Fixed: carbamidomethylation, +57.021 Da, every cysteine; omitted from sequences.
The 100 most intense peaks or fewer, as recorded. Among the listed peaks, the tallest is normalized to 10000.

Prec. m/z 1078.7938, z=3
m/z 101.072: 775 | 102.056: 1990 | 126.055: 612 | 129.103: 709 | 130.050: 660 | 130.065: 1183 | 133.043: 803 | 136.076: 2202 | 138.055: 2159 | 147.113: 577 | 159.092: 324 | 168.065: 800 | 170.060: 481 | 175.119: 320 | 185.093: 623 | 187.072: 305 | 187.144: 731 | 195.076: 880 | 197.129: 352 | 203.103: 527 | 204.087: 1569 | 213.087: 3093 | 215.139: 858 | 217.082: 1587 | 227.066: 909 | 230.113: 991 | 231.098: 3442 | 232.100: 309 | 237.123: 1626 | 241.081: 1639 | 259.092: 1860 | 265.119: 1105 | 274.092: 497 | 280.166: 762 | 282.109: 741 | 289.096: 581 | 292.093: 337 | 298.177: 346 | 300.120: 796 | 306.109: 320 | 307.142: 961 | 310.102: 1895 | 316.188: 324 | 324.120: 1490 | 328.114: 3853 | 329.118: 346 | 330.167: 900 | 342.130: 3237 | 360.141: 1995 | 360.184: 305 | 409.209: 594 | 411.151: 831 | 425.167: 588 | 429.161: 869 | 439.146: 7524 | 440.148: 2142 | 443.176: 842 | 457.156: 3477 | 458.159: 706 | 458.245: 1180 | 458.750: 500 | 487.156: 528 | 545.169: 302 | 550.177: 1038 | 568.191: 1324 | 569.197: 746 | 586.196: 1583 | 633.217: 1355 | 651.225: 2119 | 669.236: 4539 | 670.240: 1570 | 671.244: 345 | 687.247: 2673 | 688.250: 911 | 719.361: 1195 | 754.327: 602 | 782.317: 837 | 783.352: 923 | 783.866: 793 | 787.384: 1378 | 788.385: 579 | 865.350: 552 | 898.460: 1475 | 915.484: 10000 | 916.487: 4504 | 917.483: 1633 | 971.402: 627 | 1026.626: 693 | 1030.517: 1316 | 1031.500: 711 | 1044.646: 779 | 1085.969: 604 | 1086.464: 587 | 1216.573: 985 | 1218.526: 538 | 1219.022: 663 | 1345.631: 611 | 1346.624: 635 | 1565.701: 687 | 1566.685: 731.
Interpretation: [-17.0265]-QDTEETITYTQCTDGYEWDPVRQQCK
ID confidence: confident, 99%
Elemental formula: C136H200N36O52S2
Monoisotopic mass: 3233.3554 Da
Mass error: +1.3 ppm
Explained intensity: 75%
Cleavages seen: 13 of 25
Protein's organism: Homo sapiens
Order not fixed by the main ion series: Q1-D2, I7-Y9, T10-D14, G15-Y16, E17-W18, P20-V21, R22-Q24
Fragment matches:
915.48	y7
439.15	b4-H2O
669.24	b6-H2O
916.49	y7 isotope
328.11	b3
457.16	b4
231.10	internal TE
342.13	internal TEE-H2O
213.09	internal DP
687.25	b6
136.08	Imm-Y
440.15	b4-H2O isotope
360.14	internal TEE
102.06	Imm-E
310.10	b3-H2O
259.09	internal EE
241.08	internal EE-H2O
917.48	y7 2nd isotope
237.12	internal TY-CO
217.08	internal DT
586.20	b5
670.24	b6-H2O isotope
898.46	y7-NH3
568.19	b5-H2O
1030.52	y8
719.36	y5
458.25	y7^2
265.12	internal TY
230.11	internal TQ
307.14	y2
688.25	b6 isotope
227.07	b2
429.16	a4
215.14	internal TI
782.32	b7-H2O
133.04	Imm-C(cam)
300.12	a3
101.07	Imm-Q
569.20	b5-H2O isotope
187.14	internal TI-CO
129.10	y1-H2O
458.16	b4 isotope
1565.70	y12
1346.62	y10 isotope
185.09	internal DP-CO
1345.63	y10
1085.97	y17^2
1086.46	y17^2 isotope
289.10	internal QC
147.11	y1
203.10	internal TE-CO
458.75	y7^2 isotope
197.13	internal PV
329.12	b3 isotope
298.18	internal TIT-H2O
671.24	b6-H2O 2nd isotope
159.09	Imm-W
316.19	internal TIT
232.10	internal TE isotope
360.18	y5^2

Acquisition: This sample is of Homo sapiens origin. Conditions of this sample: strain: HUVEC (primary human umbilical vein endothelial cells); material: endothelial cells; extract: cytoplasmic protein fraction; treatment: untreated control; method: Q Exactive, data-dependent acquisition, label-free. Fragmentation method: HCD.